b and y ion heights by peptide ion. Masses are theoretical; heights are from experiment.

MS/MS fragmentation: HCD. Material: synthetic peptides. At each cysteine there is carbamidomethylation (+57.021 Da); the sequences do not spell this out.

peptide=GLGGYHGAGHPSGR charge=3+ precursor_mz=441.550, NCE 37
171.1128(13.00) (b2),
175.1190(11.00) (y1),
208.6162(25.00) (y4^2+),
228.1343(3.00) (b3),
232.1404(7.00) (y2),
277.1457(3.00) (y5^2+),
305.6564(2.00) (y6^2+),
319.1725(28.00) (y3),
341.1750(1.00) (y7^2+),
369.6857(11.00) (y8^2+),
416.2252(100.00) (y4),
438.2152(37.99) (y9^2+),
502.7385(2.00) (b11^2+),
519.7468(2.00) (y10^2+),
548.2576(2.00) (y11^2+),
553.2841(7.00) (y5),
576.7683(10.00) (y12^2+),
585.2780(2.00) (b6),
610.3056(14.00) (y6),
681.3427(14.00) (y7),
713.3365(2.00) (b8),
738.3641(54.98) (y8),
770.3580(3.00) (b9),
875.4231(5.00) (y9)

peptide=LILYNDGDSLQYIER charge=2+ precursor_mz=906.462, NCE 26
175.1190(12.00) (y1),
227.1754(91.02) (b2),
304.1616(22.00) (y2),
340.2595(49.00) (b3),
417.2456(18.99) (y3),
503.3228(6.00) (b4),
580.3090(33.01) (y4),
617.3657(3.00) (b5),
655.3046(10.00) (y11^2+),
708.3675(32.01) (y5),
732.3926(4.00) (b6),
736.8362(22.00) (y12^2+),
793.3783(27.00) (y13^2+),
821.4516(16.00) (y6),
849.9203(4.00) (y14^2+),
904.4411(2.00) (b8),
908.4836(38.99) (y7),
991.4731(2.00) (b9),
1023.5106(14.00) (y8),
1080.5320(56.98) (y9),
1195.5590(50.98) (y10),
1232.6157(3.00) (b11),
1309.6019(100.00) (y11),
1395.6791(2.00) (b12),
1472.6652(75.98) (y12),
1585.7493(42.99) (y13)

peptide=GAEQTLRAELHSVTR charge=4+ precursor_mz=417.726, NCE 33
129.0659(37.99) (b2),
175.1190(29.00) (y1),
258.1085(5.00) (b3),
276.1666(10.00) (y2),
300.1666(37.99) (y5^2+),
356.7086(11.00) (y6^2+),
356.8685(4.00) (y9^3+),
375.2350(16.00) (y3),
394.5632(5.00) (y10^3+),
414.2221(1.00) (b8^2+),
428.2457(10.00) (y11^3+),
456.7485(3.00) (y8^2+),
462.2671(100.00) (y4),
470.9319(10.00) (y12^3+),
513.9461(10.00) (y13^3+),
534.7991(4.00) (y9^2+),
591.3411(11.00) (y10^2+),
599.3260(26.00) (y5),
641.8649(46.00) (y11^2+),
705.8942(9.00) (y12^2+),
712.4100(5.00) (y6),
827.4370(2.00) (b8),
841.4526(2.00) (y7),
912.4897(3.00) (y8)

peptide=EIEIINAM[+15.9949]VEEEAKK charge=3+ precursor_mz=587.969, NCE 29
147.1128(16.00) (y1),
243.1339(45.00) (b2),
275.2078(6.00) (y2),
346.2449(9.00) (y3),
372.1765(10.00) (b3),
475.2875(5.00) (y4),
485.2606(2.00) (b4),
490.2419(10.00) (y8^2+),
525.7604(29.00) (y9^2+),
582.7819(75.98) (y10^2+),
604.3301(12.00) (y5),
639.3239(100.00) (y11^2+),
695.8660(39.99) (y12^2+),
733.3727(24.00) (y6),
760.3873(31.01) (y13^2+),
783.4247(1.00) (b7),
832.4411(30.00) (y7),
979.4765(18.99) (y8),
1050.5135(22.00) (y9),
1164.5565(22.00) (y10),
1277.6406(4.00) (y11)

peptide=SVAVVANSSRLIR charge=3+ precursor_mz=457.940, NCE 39
175.1190(87.50) (y1),
187.1077(72.51) (b2),
258.1448(27.49) (b3),
288.2030(7.50) (y2),
366.2298(5.00) (y6^2+),
401.2871(7.50) (y3),
423.2512(7.50) (y7^2+),
458.7698(30.00) (y8^2+),
508.3040(67.48) (y9^2+),
557.8382(37.50) (y10^2+),
593.3568(100.00) (y11^2+),
845.4952(2.50) (y7),
916.5323(5.00) (y8),
1015.6007(2.50) (y9)

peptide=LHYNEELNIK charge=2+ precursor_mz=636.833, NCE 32
147.1128(16.00) (y1),
251.1503(100.00) (b2),
260.1969(10.00) (y2),
374.2398(15.00) (y3),
393.6745(1.00) (b6^2+),
414.2136(20.00) (b3),
487.3239(10.00) (y4),
528.2565(2.00) (b4),
580.2908(64.01) (y9^2+),
616.3665(7.00) (y5),
657.2991(4.00) (b5),
745.4091(5.00) (y6),
786.3417(14.00) (b6),
859.4520(24.00) (y7),
899.4258(8.00) (b7),
1013.4687(13.00) (b8),
1022.5153(71.00) (y8),
1126.5527(2.00) (b9),
1159.5742(2.00) (y9)

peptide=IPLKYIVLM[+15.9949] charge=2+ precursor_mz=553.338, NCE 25
166.0532(49.00) (y1),
211.1441(10.00) (b2),
279.1373(27.00) (y2),
324.2282(2.00) (b3),
378.2057(6.00) (y3),
414.2731(1.00) (b7^2+),
452.3231(2.00) (b4),
470.8151(2.00) (b8^2+),
496.7961(100.00) (y8^2+),
615.3865(4.00) (b5),
728.4705(8.00) (b6),
827.5389(31.01) (b7),
895.5322(17.00) (y7),
940.6230(29.00) (b8),
992.5849(23.00) (y8)